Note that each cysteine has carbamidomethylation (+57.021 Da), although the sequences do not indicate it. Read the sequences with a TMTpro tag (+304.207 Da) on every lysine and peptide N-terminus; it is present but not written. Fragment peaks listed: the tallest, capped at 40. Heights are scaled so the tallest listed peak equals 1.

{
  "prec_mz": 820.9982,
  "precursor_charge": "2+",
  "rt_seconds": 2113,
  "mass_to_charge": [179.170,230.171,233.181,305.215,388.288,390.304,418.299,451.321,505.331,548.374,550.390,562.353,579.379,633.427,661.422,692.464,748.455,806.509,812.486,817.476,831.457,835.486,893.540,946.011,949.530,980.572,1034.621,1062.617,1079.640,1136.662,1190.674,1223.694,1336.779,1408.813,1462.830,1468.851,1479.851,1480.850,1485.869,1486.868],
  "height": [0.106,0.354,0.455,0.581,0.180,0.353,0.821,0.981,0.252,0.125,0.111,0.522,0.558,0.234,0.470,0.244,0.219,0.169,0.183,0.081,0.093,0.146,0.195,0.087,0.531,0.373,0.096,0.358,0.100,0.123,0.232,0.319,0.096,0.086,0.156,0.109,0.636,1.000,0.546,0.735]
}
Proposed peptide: LSGVSSNIQK
ID confidence: high
Not ruled out: nothing close
Mods: only the fixed ones; Molecular formula: C59[13C]14H127N15[15N]4O22; Calculated mass: 1639.9754 Da; Mass error: +3.9 ppm; Bonds covered: 9 of 9; From protein: Rho GTPase-activating protein 30 (ARHGAP30, Q7Z6I6); Taxon: Homo sapiens
Annotation:
| m/z | ion |
|---|---|
| 451.321 | y1 |
| 579.379 | y2 |
| 692.464 | y3 |
| 806.509 | y4 |
| 893.540 | y5 |
| 980.572 | y6 |
| 1079.640 | y7 |
| 1136.662 | y8 |
| 1223.694 | y9 |
| 418.299 | b1 |
| 505.331 | b2 |
| 562.353 | b3 |
| 661.422 | b4 |
| 748.455 | b5 |
| 835.486 | b6 |
| 949.530 | b7 |
| 1062.617 | b8 |
| 1190.674 | b9 |
| 817.476 | b6-H2O |
| 390.304 | a1 |
| 633.427 | a4 |
| 1034.621 | a8 |
| 812.486 | precursor-NH3++ |
| 305.215 | whole tag |

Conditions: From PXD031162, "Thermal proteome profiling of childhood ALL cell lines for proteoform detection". Sampled organism(s): Homo sapiens. Experimental condition: material: cells; health: childhood B cell precursor acute lymphoblastic leukemia; extract: soluble protein after heat treatment; fraction: 56. Peptides were generated by digestion with trypsin. Spectra from Q Exactive HF, fragmentation method HCD.